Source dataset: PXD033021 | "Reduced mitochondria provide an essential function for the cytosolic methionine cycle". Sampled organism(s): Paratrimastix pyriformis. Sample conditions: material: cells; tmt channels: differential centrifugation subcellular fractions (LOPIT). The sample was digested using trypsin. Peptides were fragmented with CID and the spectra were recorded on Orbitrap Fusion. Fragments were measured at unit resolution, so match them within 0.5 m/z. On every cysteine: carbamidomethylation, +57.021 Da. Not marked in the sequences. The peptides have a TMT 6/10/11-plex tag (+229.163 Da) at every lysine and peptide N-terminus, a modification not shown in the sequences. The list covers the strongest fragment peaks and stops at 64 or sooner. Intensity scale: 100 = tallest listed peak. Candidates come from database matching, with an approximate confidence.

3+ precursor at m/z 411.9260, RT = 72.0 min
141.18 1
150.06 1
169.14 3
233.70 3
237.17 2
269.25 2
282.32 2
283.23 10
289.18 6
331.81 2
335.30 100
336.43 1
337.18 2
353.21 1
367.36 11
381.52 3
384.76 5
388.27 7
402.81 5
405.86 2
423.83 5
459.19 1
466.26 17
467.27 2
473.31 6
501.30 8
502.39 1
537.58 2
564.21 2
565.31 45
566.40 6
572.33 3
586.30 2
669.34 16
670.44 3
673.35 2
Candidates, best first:
* VHVPALVGGR, probability 99%
Formula: C53[13C]4H97N16[15N]O13; Error: +0.4 ppm; Matched intensity: 88%; Bond coverage: 6 of 9; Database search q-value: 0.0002; Protein match: EGF-like domain-containing protein (PAPYR_5068, A0ABQ8UMT4)
Assignments: 289.18 = y3+ | 388.27 = y4+ | 501.30 = y5+ | 572.33 = y6+ | 669.34 = y7+ | 335.30 = y7++ | 384.76 = y8++ | 466.26 = b2+ | 233.70 = b2++ | 565.31 = b3+ | 283.23 = b3++ | 331.81 = b4++ | 367.36 = b5++ | 423.83 = b6++ | 473.31 = b7++ | 467.27 = b2+ iso1 | 502.39 = y5+ iso1 | 566.40 = b3+ iso1 | 670.44 = y7+ iso1